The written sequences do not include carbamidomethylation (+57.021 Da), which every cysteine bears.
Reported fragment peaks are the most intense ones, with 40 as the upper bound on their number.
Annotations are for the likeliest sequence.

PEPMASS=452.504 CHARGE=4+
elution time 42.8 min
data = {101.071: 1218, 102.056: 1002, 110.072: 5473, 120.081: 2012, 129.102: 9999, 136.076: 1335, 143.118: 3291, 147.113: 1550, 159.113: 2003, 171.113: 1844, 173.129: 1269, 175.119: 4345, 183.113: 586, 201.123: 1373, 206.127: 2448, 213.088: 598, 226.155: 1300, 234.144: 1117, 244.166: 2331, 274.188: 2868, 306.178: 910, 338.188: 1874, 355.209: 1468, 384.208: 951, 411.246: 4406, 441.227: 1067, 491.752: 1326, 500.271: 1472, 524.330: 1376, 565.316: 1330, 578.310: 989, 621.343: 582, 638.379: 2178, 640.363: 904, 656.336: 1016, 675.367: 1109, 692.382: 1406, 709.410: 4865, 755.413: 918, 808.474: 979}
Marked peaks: 175.12 -> y1 +R, 274.19 -> y2 +V, 411.25 -> y3 +H, 206.13 -> y3²⁺, 524.33 -> y4 +L, 638.38 -> y5 +N, 709.41 -> y6 +A, 355.21 -> y6²⁺, 808.47 -> y7 +V, 621.34 -> y5-NH3, 692.38 -> y6-NH3, 384.21 -> b6-NH3²⁺, 441.23 -> b7-NH3²⁺, 491.75 -> b8-NH3²⁺, 143.12 -> internal VA-CO, 171.11 -> internal VA, 173.13 -> internal TV-CO, 183.11 -> internal TV-H2O, 201.12 -> internal TV, 101.07 -> imm. Q, 102.06 -> imm. E, 110.07 -> imm. H
Suggested sequence: KERELQNTVANLHVR (0.99)
Modified residues: none
Molecular formula: C76H131N27O24
Calculated monoisotopic mass: 1805.9860 Da
Protein match: Secretory carrier-associated membrane protein 2 (SCAMP2, O15127)
Stretches of unproven order: K1-T8

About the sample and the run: Material from Homo sapiens was analysed. Proteolytic enzyme: trypsin. Peptides were fragmented with HCD.